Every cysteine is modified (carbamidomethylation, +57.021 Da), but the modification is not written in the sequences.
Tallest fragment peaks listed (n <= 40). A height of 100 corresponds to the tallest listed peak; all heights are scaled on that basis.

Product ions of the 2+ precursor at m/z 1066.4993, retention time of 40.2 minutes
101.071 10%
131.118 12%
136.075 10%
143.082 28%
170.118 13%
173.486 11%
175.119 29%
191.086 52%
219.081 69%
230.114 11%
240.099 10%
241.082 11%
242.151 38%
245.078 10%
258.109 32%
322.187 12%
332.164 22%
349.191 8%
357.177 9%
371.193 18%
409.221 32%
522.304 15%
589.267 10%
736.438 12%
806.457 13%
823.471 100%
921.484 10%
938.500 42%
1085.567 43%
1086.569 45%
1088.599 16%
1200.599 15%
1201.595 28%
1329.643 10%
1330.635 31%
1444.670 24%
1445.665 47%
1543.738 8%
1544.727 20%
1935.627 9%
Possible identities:
1. SMIQEVDEDFDSK[+86.0368]LSFR [probable]
PTMs: hydroxyisobutyrylation on K13
Explained intensity: 72%
Backbone bonds with an ion: 14 of 16
Protein match: EF-hand domain-containing protein D2 (Efhd2, Q9D8Y0)
Organism: Mus musculus
Precursor neutral mass: 2130.984 Da
Marked peaks: imm(Q) 101.071, y1 175.119, a2 191.086, b2 219.081, internal QE-CO 230.114, internal QE-H2O 240.099, internal IQ 242.151, internal DE 245.078, internal QE 258.109, y2 322.187, b3 332.164, internal QEV 357.177, internal IQE 371.193, y3 409.221, y4 522.304, b5 589.267, y5 736.438, y6 823.471, y7 938.500, y8 1085.567, y8+i 1086.569, y9 1200.599, y10 1329.643, y11 1444.670, y12 1543.738

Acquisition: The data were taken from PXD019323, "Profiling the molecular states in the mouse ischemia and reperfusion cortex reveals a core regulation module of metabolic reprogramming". Organism: Mus musculus. Digested with trypsin. Precursors were fragmented using HCD; instrument: Q Exactive Plus.